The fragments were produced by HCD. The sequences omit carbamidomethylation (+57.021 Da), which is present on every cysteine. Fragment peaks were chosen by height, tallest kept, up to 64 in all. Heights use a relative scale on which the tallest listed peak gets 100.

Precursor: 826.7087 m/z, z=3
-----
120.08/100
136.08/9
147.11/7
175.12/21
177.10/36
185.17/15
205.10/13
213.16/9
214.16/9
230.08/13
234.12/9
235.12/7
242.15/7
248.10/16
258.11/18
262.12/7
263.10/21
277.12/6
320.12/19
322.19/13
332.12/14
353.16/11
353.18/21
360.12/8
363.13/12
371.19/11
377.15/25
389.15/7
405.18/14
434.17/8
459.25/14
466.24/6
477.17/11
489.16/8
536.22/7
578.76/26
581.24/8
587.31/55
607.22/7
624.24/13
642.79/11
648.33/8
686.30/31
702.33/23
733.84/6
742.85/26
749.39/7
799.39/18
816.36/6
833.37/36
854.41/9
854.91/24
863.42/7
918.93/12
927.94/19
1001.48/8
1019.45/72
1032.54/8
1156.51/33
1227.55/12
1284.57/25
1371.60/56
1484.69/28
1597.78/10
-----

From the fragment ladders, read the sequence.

The precursor has m/z 826.7087 and charge 3+, which gives a neutral mass of 2477.104 Da.

y ladder (C-terminus first), start = water + proton (19.018):
y1 175.12: +156.10 = R
y2 322.19: +147.07 = F
y3 459.25: +137.06 = H
y4 587.31: +128.06 = Q
y5 702.33: +115.02 = D
y6 833.37: +131.04 = M
y7 1019.45: +186.08 = W
y8 1156.51: +137.06 = H
y9 1227.55: +71.04 = A
y10 1284.57: +57.02 = G
y11 1371.60: +87.03 = S
y12 1484.69: +113.09 = L/I
y13 1597.78: +113.09 = L/I
MH+ minus the last y ion: 880.33 = residues left unassigned

b fragments, read from the N-terminus, starting with one proton (1.007):
b? 248.10: +247.09 = residues left unassigned
b? 363.13: +115.03 = D
b? 477.17: +114.04 = N
b? 624.24: +147.07 = F

Joining the ladders at b 624.24 and y 1597.78: 257.10 = a gap that may be A + W, or C(+57.02) + P, or E + Q (this step gives no order)

Putting the steps together: <247.09>DNF<257.10>LLSGAHWMDQHFR. This is not a full sequence. Mass does not tell L from I, so L stands for either.

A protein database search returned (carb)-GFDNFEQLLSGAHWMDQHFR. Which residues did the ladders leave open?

247.09: (carb)-GF, 247.096 by calculation
257.10: EQ, 257.101 by calculation
Calculated mass 2477.097 Da; observed 2477.104 Da.

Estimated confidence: secure
Peak identities: [(120.08, "imm. F"), (175.12, "y1"), (214.16, "internal-QL-CO"), (230.08, "internal-DN"), (234.12, "internal-NF-CO"), (242.15, "internal-QL"), (248.10, "b2"), (258.11, "internal-EQ"), (262.12, "internal-NF"), (263.10, "internal-FD"), (277.12, "internal-FE"), (322.19, "y2"), (353.16, "internal-SGAH"), (353.18, "internal-EQL-H2O"), (363.13, "b3"), (371.19, "internal-EQL"), (377.15, "internal-FDN"), (405.18, "internal-FEQ"), (459.25, "y3"), (477.17, "b4"), (578.76, "y8^2"), (587.31, "y4"), (607.22, "b5-NH3"), (624.24, "b5"), (642.79, "y10^2"), (686.30, "y11^2"), (702.33, "y5"), (733.84, "y12-H2O^2"), (742.85, "y12^2"), (799.39, "y13^2"), (833.37, "y6"), (854.41, "y14-H2O^2"), (854.91, "y14-NH3^2"), (863.42, "y14^2"), (918.93, "y15-H2O^2"), (927.94, "y15^2"), (1001.48, "y16^2"), (1019.45, "y7"), (1156.51, "y8"), (1227.55, "y9"), (1284.57, "y10"), (1371.60, "y11"), (1484.69, "y12"), (1597.78, "y13")]